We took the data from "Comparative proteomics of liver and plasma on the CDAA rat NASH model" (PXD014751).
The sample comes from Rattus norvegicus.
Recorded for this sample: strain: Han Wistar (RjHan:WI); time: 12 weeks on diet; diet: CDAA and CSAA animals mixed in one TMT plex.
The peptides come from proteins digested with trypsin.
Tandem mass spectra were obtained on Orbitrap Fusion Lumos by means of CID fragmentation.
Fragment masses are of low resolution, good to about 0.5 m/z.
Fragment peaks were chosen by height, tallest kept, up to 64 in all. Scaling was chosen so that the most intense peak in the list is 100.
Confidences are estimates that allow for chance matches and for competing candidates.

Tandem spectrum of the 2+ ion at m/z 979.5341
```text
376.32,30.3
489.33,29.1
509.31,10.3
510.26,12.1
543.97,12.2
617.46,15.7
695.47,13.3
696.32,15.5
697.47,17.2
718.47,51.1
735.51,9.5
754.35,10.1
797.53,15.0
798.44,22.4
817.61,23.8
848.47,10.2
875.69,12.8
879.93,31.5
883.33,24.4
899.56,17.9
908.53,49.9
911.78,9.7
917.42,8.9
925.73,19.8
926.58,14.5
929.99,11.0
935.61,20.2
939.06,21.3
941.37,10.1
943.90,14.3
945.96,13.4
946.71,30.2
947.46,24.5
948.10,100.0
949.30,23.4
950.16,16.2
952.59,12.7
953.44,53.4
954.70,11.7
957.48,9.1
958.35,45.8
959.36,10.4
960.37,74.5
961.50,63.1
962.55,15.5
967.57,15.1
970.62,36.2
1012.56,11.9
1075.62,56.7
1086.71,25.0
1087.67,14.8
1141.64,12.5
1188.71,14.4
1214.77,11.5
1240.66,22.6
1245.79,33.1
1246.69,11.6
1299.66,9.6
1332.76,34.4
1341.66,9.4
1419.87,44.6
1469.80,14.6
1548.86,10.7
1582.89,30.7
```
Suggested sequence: AAGPLESSGIEEVTQLK(+229.16)
Conf.: 99%
Chemical formula: C82[13C]4H145N20[15N]O30
Precursor error: -1.8 ppm
Bond coverage: 14 of 16
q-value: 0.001
Protein match: Ribosome-binding protein 1 (Rrbp1, F1M853)
Location: 1377-1393
Protein's organism: Rattus norvegicus
Measured neutral mass: 1957.054 Da
Order not shown by the fragments: P4-L5
Explained peaks: 1075.62 y7, 718.47 y4, 908.53 y15++, 1419.87 y11, 970.62 precursor-H2O++, 1332.76 y10, 1245.79 y9, 879.93 y14++, 1582.89 b16, 376.32 y1, 946.71 y6, 489.33 y2, 817.61 y5, 1240.66 b13, 617.46 y3, 1469.80 b15, 1188.71 y8, 695.47 b8-H2O, 1141.64 b12, 1012.56 b11, 1246.69 y9 M+1, 1548.86 y12, 1341.66 b14